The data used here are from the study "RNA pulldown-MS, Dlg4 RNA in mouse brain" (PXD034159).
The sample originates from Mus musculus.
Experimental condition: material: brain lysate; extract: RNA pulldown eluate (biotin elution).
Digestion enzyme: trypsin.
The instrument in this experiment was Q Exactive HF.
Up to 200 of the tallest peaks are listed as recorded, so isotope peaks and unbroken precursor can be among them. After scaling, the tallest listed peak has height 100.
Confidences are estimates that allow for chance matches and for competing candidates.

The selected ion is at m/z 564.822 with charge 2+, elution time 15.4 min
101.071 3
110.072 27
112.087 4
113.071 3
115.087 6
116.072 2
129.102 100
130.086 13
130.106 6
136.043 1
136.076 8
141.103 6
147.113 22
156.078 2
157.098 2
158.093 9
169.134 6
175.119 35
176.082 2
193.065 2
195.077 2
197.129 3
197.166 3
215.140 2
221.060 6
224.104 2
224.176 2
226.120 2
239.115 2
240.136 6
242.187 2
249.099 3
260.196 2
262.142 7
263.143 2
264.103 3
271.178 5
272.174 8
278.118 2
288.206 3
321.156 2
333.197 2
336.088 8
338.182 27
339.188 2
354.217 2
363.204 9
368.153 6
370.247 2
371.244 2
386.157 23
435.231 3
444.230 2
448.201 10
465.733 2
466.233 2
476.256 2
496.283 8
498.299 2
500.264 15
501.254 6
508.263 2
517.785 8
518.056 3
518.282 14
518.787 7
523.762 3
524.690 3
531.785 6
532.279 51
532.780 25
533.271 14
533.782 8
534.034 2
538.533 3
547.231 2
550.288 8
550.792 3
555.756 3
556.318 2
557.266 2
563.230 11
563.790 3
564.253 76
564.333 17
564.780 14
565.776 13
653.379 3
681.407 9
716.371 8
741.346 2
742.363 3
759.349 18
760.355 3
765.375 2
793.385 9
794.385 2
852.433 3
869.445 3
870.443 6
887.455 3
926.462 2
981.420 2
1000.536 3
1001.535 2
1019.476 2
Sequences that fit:
#1 KLQQEQNLK - 0.90
Modified residues: none; Formula: C48H85N15O16; Calculated mass: 1127.6299 Da; Backbone bonds with an ion: 6 of 8; Source protein: Coiled-coil domain-containing protein 177 (Ccdc177, Q3UHB8); Protein positions: 453-461; Neutral mass: 1127.629 Da; Residues the ladder does not order: E5-N7
Labelled peaks:
Q immonium: 101.071
y1-H2O: 129.102
y1-NH3: 130.086
y1-H2O iso1: 130.106
y1: 147.113
b2-H2O: 224.176
b2: 242.187
y2: 260.196
b3: 370.247
b7^2: 435.231
y7^2: 444.230
b4: 498.299
p-NH3^2: 556.318
y6-NH3: 742.363
b7-NH3: 852.433
b7: 869.445
y7-NH3: 870.443
y7: 887.455
y8: 1000.536
y8 iso1: 1001.535